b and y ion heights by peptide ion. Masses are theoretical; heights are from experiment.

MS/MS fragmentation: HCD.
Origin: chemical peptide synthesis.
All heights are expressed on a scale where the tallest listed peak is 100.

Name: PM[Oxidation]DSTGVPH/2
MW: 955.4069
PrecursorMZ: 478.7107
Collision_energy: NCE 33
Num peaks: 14
156.077 49 y1
245.095 15 b2
253.130 100 y2
360.122 17 b3
409.219 3 y4
447.154 5 b4
510.267 2 y5
548.202 2 b5
597.299 3 y6
605.224 9 b6
704.292 11 b7
712.326 8 y7
801.345 1 b8
859.361 7 y8

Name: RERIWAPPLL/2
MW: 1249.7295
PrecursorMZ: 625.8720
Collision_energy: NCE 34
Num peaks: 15
132.102 6 y1
245.186 6 y2
286.151 6 b2
342.239 21 y3
406.730 14 b6^2
439.292 100 y4
455.256 37 b7^2
503.783 44 b8^2
510.329 6 y5
560.325 27 b9^2
696.408 4 y6
741.415 4 b5
812.453 22 b6
965.593 8 y8
1094.636 8 y9

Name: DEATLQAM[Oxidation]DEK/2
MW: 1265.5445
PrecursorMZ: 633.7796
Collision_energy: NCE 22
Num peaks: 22
147.113 8 y1
245.077 100 b2
276.155 9 y2
316.114 61 b3
391.182 15 y3
417.162 58 b4
425.702 8 y7^2
476.226 11 y8^2
511.745 52 y9^2
530.246 21 b5
538.218 21 y4
576.266 3 y10^2
609.255 69 y5
658.304 14 b6
729.341 8 b7
737.313 96 y6
850.398 70 y7
876.377 5 b8
951.445 64 y8
991.404 3 b9
1022.482 42 y9
1120.446 3 b10

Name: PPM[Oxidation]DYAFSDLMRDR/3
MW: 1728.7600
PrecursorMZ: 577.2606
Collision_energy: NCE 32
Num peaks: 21
175.119 48 y1
195.113 8 b2
290.146 4 y2
342.148 2 b3
345.689 100 y5^2
403.203 6 y6^2
446.719 6 y7^2
457.175 6 b4
520.253 23 y8^2
555.772 37 y9^2
620.238 6 b5
637.303 92 y10^2
690.372 12 y5
691.276 12 b6
694.817 96 y11^2
768.334 40 y12^2
778.331 12 b13^2
816.861 48 y13^2
838.344 2 b7
892.431 2 y7
1040.403 8 b9

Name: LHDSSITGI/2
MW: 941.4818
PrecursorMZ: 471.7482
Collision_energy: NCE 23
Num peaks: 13
132.102 33 y1
189.123 100 y2
251.150 6 b2
290.171 51 y3
366.177 3 b3
377.690 7 b7^2
406.201 6 b8^2
453.209 4 b4
540.241 14 b5
653.325 51 b6
754.373 64 b7
811.394 49 b8
829.405 1 y8

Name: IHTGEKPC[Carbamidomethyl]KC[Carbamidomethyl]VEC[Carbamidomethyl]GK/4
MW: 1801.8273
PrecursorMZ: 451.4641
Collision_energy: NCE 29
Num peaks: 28
147.113 10 y1
204.134 11 y2
251.150 61 b2
296.642 2 y5^2
352.198 6 b3
364.165 24 y3
376.657 7 y6^2
379.833 22 y9^3
404.527 2 b10^3
440.704 2 y7^2
484.553 15 y12^3
493.208 25 y4
518.235 100 y13^3
520.720 13 y8^2
533.907 2 b13^3
538.262 11 b5
552.915 3 b14^3
563.922 53 y14^3
569.246 65 y9^2
592.276 20 y5
633.294 12 y10^2
697.815 5 y11^2
726.326 22 y12^2
752.307 17 y6
776.849 9 y13^2
880.402 6 y7
1040.432 2 y8
1137.485 4 y9

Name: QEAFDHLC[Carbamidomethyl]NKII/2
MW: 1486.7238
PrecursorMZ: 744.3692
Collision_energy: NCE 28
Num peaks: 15
245.186 25 y2
258.108 39 b2
329.146 20 b3
373.281 10 y3
615.819 11 y10^2
622.280 66 b10^2
647.354 15 y5
678.822 100 b11^2
841.384 21 b7
1001.415 21 b8
1012.524 16 y8
1115.458 34 b9
1159.593 16 y9
1230.630 28 y10
1243.552 18 b10

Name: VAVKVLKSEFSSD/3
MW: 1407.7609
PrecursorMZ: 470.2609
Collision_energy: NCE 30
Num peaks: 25
134.045 100 y1
171.113 42 b2
221.077 44 y2
270.181 11 b3
308.109 3 y3
369.765 17 b7^2
398.276 11 b4
413.281 2 b8^2
455.177 2 y4
477.803 5 b9^2
497.345 22 b5
551.337 3 b10^2
570.301 4 y10^2
584.220 14 y5
594.853 5 b11^2
610.429 33 b6
619.835 3 y11^2
655.354 5 y12^2
671.252 22 y6
738.524 57 b7
799.347 43 y7
825.556 4 b8
912.431 2 y8
954.598 1 b9
1011.499 3 y9

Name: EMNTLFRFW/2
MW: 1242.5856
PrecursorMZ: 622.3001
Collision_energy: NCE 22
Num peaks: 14
205.097 38 y1
261.090 18 b2
352.166 22 y2
375.133 9 b3
476.181 9 b4
492.259 5 y7^2
508.267 32 y3
589.265 7 b5
655.335 100 y4
768.419 46 y5
869.467 22 y6
892.435 11 b7
983.510 36 y7
1039.503 10 b8